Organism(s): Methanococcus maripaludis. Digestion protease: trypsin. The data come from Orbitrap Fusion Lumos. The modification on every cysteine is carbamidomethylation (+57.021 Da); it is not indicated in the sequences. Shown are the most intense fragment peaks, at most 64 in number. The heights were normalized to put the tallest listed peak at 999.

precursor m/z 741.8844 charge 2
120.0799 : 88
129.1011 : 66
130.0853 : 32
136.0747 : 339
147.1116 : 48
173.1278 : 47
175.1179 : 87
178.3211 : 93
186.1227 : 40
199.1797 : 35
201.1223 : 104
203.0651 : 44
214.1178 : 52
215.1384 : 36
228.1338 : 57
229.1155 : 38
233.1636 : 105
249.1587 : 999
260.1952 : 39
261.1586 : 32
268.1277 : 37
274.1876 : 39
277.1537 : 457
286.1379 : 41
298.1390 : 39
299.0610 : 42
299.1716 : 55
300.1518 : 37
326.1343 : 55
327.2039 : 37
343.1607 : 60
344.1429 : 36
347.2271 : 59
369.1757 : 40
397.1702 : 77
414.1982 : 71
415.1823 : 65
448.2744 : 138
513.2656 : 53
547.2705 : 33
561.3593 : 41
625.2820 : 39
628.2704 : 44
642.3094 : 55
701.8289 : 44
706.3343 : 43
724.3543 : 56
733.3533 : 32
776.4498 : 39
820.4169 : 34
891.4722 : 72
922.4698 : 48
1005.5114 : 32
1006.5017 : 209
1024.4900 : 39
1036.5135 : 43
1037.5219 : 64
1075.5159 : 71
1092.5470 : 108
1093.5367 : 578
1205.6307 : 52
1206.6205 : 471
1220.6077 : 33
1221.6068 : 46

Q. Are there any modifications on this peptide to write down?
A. The answer is yes: deamidation on N5.

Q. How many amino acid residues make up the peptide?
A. Number of residues: 13.

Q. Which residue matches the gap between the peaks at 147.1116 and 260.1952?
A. A residue mass of 113.0841, that of leucine or isoleucine (L/I), matches the observed gap of 113.0836.

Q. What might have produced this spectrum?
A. YIISN(+0.98)DNTITSLK (99%)

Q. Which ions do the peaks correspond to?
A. 129.1011 (y1-H2O), 130.0853 (y1-NH3), 136.0747 (Imm-Y), 147.1116 (y1), 173.1278 (int IS-CO), 201.1223 (int IS), 203.0651 (int SN(+0.98)), 215.1384 (int TI), 249.1587 (a2), 260.1952 (y2), 277.1537 (b2), 347.2271 (y3), 448.2744 (y4), 547.2705 (y10++), 561.3593 (y5), 776.4498 (y7), 891.4722 (y8), 1006.5017 (y9), 1075.5159 (y10-H2O), 1093.5367 (y10), 1206.6205 (y11)

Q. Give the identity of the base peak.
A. The signal at m/z 249.1587 corresponds to a2, namely the first 2 residues (YI), charge 1+, minus CO.